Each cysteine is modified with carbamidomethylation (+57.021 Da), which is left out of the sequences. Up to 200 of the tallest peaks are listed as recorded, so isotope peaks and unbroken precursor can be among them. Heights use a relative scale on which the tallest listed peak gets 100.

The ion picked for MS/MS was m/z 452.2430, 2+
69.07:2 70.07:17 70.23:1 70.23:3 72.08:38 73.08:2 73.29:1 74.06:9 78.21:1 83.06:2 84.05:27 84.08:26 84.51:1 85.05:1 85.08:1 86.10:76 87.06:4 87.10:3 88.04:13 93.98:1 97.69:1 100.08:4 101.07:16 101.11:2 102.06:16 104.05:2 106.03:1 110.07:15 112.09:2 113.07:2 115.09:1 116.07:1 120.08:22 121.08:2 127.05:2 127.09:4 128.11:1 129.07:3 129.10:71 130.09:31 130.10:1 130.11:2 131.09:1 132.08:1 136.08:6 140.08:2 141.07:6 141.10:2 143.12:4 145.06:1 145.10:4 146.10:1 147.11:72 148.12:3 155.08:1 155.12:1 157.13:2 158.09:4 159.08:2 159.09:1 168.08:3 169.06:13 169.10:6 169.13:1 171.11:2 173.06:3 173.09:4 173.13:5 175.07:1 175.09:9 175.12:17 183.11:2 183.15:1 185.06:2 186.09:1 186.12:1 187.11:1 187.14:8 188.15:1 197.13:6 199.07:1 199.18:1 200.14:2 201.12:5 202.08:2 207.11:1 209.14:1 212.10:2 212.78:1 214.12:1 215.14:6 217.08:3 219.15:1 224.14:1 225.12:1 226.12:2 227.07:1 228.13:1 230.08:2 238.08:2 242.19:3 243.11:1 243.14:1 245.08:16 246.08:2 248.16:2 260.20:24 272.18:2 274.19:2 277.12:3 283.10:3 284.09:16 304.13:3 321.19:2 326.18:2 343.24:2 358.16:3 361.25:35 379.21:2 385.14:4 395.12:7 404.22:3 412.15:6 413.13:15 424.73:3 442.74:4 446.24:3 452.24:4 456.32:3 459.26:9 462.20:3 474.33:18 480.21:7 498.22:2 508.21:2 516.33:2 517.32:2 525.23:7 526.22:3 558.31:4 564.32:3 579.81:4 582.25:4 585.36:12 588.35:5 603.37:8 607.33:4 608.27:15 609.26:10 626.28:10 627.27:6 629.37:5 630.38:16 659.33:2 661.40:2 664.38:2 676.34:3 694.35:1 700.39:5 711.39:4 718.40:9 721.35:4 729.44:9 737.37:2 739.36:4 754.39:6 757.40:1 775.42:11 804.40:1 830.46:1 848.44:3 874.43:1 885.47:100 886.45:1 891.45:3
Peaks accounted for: 86.10 imm(L/I), 147.11 y1+, 129.10 y1-H2O+, 361.25 y3+, 130.09 y1-NH3+, 84.05 imm(E-H2O), 84.08 imm(K-NH3), 260.20 y2+, 474.33 y4+, 284.09 b3-NH3+, 102.06 imm(E), 101.07 a1+, 413.13 b4-NH3+, 88.04 imm(D), 169.06 b2-NH3+, 585.36 y5-H2O+, 775.42 y7+, 626.28 b6-H2O+, 74.06 imm(T), 718.40 y6+, 603.37 y5+, 525.23 b5-H2O+, 412.15 b4-H2O+, 700.39 y6-H2O+, 739.36 b7-H2O+, 158.09 a2+, 87.10 imm(L/I) M+1, 168.08 b2-H2O+, 283.10 b3-H2O+, 456.32 y4-H2O+, 242.19 y2-H2O+, 526.22 b5-NH3+, 148.12 y1+ M+1, 358.16 internal DEL, 130.11 y1-H2O+ M+1, 101.11 imm(K), 379.21 y7-H2O++, 343.24 y3-H2O+, 85.05 imm(E-H2O) M+1, 186.09 b2+, 131.09 y1-NH3+ M+1, 85.08 imm(K-NH3) M+1
Peptide matches: {"QGDELTLK": "50%", "QGDELTIK": "50%"}
Measured neutral mass: 902.471 Da

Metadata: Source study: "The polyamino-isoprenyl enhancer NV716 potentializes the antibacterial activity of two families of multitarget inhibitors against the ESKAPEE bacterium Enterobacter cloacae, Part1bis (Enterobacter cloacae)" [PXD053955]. The sample was obtained from Enterobacter cloacae. Sample conditions: strain: ATCC 23355; material: cell lysate; extract: streptavidin enrichment of click-labelled proteins. Digest: trypsin. Which instrument? Q Exactive Plus. Multiply charged fragments may be listed at their singly charged m/z, since the data were charge-deconvoluted.